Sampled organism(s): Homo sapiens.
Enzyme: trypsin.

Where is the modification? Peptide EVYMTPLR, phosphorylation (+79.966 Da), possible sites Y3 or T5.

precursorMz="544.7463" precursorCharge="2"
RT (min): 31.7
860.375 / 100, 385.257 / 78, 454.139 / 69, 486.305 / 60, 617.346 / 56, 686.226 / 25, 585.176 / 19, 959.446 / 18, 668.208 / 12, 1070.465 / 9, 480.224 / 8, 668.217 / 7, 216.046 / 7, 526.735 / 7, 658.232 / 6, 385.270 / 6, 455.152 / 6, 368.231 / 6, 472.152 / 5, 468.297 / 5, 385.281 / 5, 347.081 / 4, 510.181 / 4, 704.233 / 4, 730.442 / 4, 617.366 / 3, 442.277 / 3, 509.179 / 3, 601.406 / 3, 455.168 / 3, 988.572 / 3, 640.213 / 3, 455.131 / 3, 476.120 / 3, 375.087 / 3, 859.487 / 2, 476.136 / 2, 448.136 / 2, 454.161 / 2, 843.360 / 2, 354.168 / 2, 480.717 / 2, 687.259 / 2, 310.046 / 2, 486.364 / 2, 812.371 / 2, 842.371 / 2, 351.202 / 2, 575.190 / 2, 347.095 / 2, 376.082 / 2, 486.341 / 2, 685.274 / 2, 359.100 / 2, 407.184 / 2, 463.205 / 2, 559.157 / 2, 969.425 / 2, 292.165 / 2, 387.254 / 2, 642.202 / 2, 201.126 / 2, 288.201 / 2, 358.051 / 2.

The site turns out to be Y3: EVY(ph)MTPLR. Take b3+ at 472.152, y4+ at 486.305 and y5+ at 617.346: this evidence fits Y3 and not T5.

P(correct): 99%
Marked peaks: 201.13: a2+, 288.20: y2+, 368.23: y3-NH3+, 385.26: y3+, 454.14: b3-H2O+, 468.30: y4-H2O+, 472.15: b3+, 480.22: y7++, 486.31: y4+, 585.18: b4-H2O+, 617.35: y5+, 686.23: b5-H2O+, 704.23: b5+, 842.37: y6-H2O+, 843.36: y6-NH3+, 860.38: y6+, 959.45: y7+